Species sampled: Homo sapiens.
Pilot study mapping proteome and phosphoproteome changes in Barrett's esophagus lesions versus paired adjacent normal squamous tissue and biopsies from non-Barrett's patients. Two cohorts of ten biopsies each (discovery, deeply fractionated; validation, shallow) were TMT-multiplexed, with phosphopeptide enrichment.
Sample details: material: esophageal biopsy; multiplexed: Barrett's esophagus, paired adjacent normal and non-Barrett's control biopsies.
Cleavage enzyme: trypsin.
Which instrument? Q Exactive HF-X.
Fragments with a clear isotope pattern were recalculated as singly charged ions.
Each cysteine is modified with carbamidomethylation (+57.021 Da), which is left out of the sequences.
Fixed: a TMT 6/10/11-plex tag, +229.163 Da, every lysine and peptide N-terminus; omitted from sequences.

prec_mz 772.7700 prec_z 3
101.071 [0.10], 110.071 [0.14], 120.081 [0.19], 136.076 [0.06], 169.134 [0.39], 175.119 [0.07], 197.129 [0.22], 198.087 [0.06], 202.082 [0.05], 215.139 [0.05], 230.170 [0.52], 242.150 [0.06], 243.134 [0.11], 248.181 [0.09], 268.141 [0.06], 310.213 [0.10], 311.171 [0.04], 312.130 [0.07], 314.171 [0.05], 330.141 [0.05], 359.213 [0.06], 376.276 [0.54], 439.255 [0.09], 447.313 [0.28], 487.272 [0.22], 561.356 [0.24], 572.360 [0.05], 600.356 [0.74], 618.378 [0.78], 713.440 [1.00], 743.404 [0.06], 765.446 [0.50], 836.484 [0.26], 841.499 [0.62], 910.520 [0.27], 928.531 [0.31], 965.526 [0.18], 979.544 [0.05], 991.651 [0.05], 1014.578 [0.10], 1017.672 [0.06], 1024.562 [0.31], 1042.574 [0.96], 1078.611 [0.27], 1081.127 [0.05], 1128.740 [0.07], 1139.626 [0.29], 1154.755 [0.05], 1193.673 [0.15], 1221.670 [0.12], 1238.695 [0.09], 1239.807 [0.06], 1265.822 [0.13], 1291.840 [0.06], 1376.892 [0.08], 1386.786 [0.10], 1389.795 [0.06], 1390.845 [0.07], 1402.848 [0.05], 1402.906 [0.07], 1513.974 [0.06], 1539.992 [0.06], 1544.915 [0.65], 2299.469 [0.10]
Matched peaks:
- y1 +K, 376.276
- y2 +A, 447.313
- y3 +N, 561.356
- y4 +G, 618.378
- y5 +F, 765.446
- y6 +A, 836.484
- y7 +E, 965.526
- y8 +L, 1078.611
- y16^2+, 979.544
- b1 +E, 359.213
- b2 +Q, 487.272
- b3 +L, 600.356
- b4 +L, 713.440
- b5 +Q, 841.499
- b6 +S, 928.531
- b7 +N, 1042.574
- b8 +P, 1139.626
- b9 +V, 1238.695
- b6-H2O, 910.520
- b7-H2O, 1024.562
- b9-NH3, 1221.670
- a3, 572.360
- a7, 1014.578
- internal-PV-CO, 169.134
- internal-PV, 197.129
- internal-SN, 202.082
- internal-LE-CO, 215.139
- internal-QL, 242.150
- internal-LE, 243.134
- internal-PVL, 310.213
- internal-NPV, 311.171
- internal-QSN-H2O, 312.130
- internal-LEA, 314.171
- internal-QSN, 330.141
- internal-PVLE, 439.255
- imm Q, 101.071
- imm F, 120.081
- tag ion, 230.170
Match: EQLLQSNPVLEAFGNAK (0.99)
Mass error: -0.4 ppm | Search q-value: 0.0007 | Measured neutral mass: 2315.288 Da